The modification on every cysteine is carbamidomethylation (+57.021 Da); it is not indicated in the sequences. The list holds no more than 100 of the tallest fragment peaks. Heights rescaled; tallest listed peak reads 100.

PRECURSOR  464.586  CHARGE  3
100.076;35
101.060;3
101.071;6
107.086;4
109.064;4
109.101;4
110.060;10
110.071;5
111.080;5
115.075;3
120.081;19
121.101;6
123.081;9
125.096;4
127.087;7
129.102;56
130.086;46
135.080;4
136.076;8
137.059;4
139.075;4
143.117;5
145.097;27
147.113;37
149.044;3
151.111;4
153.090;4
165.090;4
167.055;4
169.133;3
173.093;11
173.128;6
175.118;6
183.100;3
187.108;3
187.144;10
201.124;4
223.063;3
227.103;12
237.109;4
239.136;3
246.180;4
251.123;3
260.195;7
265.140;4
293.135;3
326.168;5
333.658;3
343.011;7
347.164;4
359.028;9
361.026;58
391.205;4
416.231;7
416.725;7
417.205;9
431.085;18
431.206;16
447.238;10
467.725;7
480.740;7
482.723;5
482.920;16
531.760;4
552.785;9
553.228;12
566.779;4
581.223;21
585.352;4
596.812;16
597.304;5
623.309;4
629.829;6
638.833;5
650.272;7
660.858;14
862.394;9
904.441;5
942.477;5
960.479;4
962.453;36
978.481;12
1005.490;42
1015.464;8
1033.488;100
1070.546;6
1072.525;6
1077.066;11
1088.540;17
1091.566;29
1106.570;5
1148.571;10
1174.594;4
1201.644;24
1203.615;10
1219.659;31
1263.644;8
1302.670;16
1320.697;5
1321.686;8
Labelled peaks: imm Q 101.071, y1-18 129.102, y1-17 130.086, a2 145.097, y1 147.113, b2 173.093, y2 260.195, a5 553.228, b5 581.223, y5 585.352, y11(2+) 660.858, b8 904.441, a9 1005.490, b9-18 1015.464, b9 1033.488, y9 1106.570, y10-18 1201.644, y10 1219.659, y11 1320.697
Shortlist:
* ATLQEILPEVLK with a calcium ion in place of two protons (+37.947 Da); the site is not settled | fairly high, 90%

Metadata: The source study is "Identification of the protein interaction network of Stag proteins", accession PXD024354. The sample was taken from Homo sapiens. Experimental condition: strain: HCT116 RAD21-mAID-mClover OsTIR1; material: chromatin-bound protein immunoprecipitate. Proteolytic enzyme: trypsin. Measured on Q Exactive. These are deconvoluted peaks, so an ion of higher charge, the precursor included, can appear at its 1+ m/z.